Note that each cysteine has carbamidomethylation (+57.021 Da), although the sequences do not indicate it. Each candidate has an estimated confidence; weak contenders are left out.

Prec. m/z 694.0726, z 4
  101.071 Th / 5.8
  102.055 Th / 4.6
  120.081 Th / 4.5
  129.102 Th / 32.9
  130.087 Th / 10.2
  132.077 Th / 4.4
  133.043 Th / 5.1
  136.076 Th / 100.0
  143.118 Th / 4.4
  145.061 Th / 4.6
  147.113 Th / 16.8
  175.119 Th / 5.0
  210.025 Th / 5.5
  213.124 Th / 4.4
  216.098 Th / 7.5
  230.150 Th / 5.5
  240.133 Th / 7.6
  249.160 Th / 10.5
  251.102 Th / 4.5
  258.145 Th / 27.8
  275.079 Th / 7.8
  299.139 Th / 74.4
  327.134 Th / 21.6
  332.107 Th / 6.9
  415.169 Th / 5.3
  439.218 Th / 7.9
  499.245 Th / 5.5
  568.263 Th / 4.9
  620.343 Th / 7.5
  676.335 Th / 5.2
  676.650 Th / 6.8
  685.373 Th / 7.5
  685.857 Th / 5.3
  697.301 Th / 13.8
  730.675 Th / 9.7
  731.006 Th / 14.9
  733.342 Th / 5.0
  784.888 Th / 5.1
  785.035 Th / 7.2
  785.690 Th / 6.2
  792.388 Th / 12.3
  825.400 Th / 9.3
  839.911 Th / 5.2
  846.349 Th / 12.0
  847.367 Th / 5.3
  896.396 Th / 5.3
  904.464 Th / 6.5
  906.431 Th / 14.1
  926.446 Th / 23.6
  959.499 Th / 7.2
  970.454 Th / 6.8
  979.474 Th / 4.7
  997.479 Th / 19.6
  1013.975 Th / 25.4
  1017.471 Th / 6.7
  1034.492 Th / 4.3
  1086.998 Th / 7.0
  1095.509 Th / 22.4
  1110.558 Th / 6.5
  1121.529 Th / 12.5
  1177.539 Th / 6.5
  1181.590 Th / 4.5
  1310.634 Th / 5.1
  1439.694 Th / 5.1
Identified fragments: 147.113: y1 +K; 439.218: y3 +YE; 568.263: y4 +E; 697.301: y5 +E; 825.400: y6 +K; 926.446: y7 +T; 997.479: y8 +A; 499.245: y8++; 1110.558: y9 +L; 1181.590: y10 +A; 1310.634: y11 +E; 1439.694: y12 +E; 970.454: y16++; 1013.975: y17++ +S; 1095.509: y18++ +Y; 730.675: y18+++; 785.035: y19+++ +Y; 145.061: b2 +SG; 258.145: b3 +I; 129.102: y1-H2O; 130.087: y1-NH3; 979.474: y8-H2O; 839.911: y14-NH3++; 1086.998: y18-NH3++; 240.133: b3-H2O; 230.150: a3; 251.102: internal YS; 299.139: internal YY-CO; 327.134: internal YY; 332.107: internal SDE; 101.071: imm Q; 102.055: imm E; 136.076: imm Y; 731.006: y18+++ isotope
Assignment: SGIYYYSDEQKEEALATKEEYEK
Probability: 0.99
Mods: none | Chemical formula: C123H181N27O46 | Theoretical neutral mass: 2772.2654 Da | Matched intensity: 72% | Bond coverage: 17 of 22 | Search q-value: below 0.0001 | Neutral mass: 2772.261 Da

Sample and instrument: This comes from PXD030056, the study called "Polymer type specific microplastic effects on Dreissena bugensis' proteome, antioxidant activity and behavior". This one is from Dreissena rostriformis bugensis. Digestion protease: trypsin. Acquisition was done on Q Exactive HF-X.